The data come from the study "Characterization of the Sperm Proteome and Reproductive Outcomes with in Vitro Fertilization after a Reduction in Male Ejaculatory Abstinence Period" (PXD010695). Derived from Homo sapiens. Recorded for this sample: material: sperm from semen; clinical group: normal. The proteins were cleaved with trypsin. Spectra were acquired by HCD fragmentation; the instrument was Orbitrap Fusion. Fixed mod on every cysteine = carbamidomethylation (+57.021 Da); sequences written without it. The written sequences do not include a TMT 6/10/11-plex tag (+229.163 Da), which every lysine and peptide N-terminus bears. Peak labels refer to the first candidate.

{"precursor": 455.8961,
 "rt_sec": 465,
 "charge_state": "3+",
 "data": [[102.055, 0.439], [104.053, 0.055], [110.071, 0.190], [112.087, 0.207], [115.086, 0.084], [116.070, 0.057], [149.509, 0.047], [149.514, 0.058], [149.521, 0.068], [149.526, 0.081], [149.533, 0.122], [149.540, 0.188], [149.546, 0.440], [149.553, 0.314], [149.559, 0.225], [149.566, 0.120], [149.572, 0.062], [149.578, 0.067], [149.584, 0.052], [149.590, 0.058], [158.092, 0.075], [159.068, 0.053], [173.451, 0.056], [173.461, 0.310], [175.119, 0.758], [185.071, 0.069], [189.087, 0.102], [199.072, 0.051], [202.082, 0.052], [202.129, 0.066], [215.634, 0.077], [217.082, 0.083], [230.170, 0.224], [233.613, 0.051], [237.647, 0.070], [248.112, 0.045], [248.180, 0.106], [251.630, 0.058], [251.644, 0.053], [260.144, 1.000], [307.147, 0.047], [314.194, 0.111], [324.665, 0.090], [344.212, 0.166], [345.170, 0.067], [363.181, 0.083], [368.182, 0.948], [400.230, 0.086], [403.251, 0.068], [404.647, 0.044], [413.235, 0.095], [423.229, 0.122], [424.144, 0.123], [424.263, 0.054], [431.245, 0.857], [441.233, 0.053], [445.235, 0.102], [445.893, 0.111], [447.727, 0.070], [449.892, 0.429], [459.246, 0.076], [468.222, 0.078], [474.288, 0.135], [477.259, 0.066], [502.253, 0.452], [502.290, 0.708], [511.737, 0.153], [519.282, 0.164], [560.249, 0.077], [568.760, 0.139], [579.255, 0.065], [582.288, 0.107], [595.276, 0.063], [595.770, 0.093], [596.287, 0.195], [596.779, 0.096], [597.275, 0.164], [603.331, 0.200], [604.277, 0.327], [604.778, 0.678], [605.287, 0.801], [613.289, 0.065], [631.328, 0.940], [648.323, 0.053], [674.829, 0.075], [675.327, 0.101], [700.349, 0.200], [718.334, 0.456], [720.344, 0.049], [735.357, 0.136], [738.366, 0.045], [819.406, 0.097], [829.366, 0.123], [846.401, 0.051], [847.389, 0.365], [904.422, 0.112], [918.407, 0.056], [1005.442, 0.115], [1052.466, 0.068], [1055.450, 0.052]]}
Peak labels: 102.06 (Imm-E) | 104.05 (Imm-M) | 112.09 (Imm-R-NH3) | 158.09 (y1-NH3) | 175.12 (y1) | 189.09 (internal ES-CO) | 199.07 (internal ES-H2O) | 217.08 (internal ES) | 230.17 (tag ion) | 251.63 (y4-NH3++) | 260.14 (y4++) | 314.19 (y2-NH3) | 324.67 (y5++) | 344.21 (b1) | 345.17 (internal GMR) | 368.18 (y6++) | 403.25 (a2) | 413.24 (b2-H2O) | 431.25 (b2) | 445.24 (y3-NH3) | 449.89 (parent-H2O+++) | 468.22 (y8++) | 474.29 (a3) | 502.25 (y4-NH3) | 511.74 (y9++) | 519.28 (y4) | 596.29 (b9++) | 603.33 (a4) | 631.33 (b4) | 648.32 (y5) | 700.35 (b5-H2O) | 718.33 (y6-NH3) | 735.36 (y6) | 904.42 (b7) | 918.41 (y8-NH3) | 1005.44 (y9-NH3)
Candidate: NSAESEGMRR, near certain
Chemical formula: C50[13C]4H93N18[15N]O20S | Theoretical neutral mass: 1364.6670 Da | Intensity explained: 52% | Bond coverage: 7 of 9 | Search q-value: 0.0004 | Taxon: Homo sapiens | Measured neutral mass: 1364.666 Da | Order not shown by the fragments: A3-E4, M8-R9